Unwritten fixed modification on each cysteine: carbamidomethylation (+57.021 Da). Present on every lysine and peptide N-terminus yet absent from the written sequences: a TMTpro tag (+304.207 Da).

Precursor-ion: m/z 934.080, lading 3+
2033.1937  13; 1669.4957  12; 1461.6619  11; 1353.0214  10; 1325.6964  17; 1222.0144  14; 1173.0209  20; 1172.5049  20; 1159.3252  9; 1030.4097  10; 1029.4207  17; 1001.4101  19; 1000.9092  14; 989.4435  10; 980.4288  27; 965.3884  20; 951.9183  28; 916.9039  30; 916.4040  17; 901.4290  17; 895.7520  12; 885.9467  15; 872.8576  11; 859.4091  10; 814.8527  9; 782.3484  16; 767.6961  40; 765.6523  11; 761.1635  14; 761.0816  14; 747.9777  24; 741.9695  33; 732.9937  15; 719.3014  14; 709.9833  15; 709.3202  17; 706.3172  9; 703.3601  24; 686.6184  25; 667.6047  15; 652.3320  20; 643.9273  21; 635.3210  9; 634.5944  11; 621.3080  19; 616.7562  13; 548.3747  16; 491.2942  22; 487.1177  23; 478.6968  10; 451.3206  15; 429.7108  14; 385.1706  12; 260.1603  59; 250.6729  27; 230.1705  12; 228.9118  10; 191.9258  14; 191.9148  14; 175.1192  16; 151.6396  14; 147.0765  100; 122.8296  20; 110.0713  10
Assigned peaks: 147.0765 -> y1 | 260.1603 -> y2 | 652.3320 -> b3 | 478.6968 -> b5²⁺ | 616.7562 -> b7²⁺ | 814.8527 -> b11²⁺ | 965.3884 -> b14²⁺ | 1000.9092 -> b15²⁺ | 1029.4207 -> b16²⁺ | 429.7108 -> b5-H3PO4²⁺ | 916.4040 -> b14-H3PO4²⁺ | 951.9183 -> b15-H3PO4²⁺ | 980.4288 -> b16-H3PO4²⁺ | 1172.5049 -> b20-H3PO4²⁺ | 901.4290 -> prec-H3PO4³⁺ | 385.1706 -> internal PSAE | 110.0713 -> Imm-H | 916.9039 -> b14-H3PO4²⁺ isotope | 1001.4101 -> b15²⁺ isotope
Shortlist: {"SMEHS[Phospho]FETASHDGEAGPSAEVLQ": "90%"}
Mods: phosphorylation on S5 | Share of listed intensity explained: 39% | Bonds covered: 9 of 22 | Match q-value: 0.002 | Measured neutral mass: 2799.218 Da | Peptide ends: one end was not made by the enzyme

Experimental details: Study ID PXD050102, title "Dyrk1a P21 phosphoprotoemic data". Sample: Mus musculus. Whole brains snap-frozen, trypsin-digested, fractionated by solid-phase extraction; phosphopeptides enriched by site-specific antibody immunoaffinity (protein A beads); LC-MS/MS on Orbitrap Fusion. Sample details: material: whole brain; time: postnatal day 21; extract: phosphopeptide immunoaffinity enrichment. Digestion: trypsin. How were the spectra acquired? On Orbitrap Fusion, using HCD.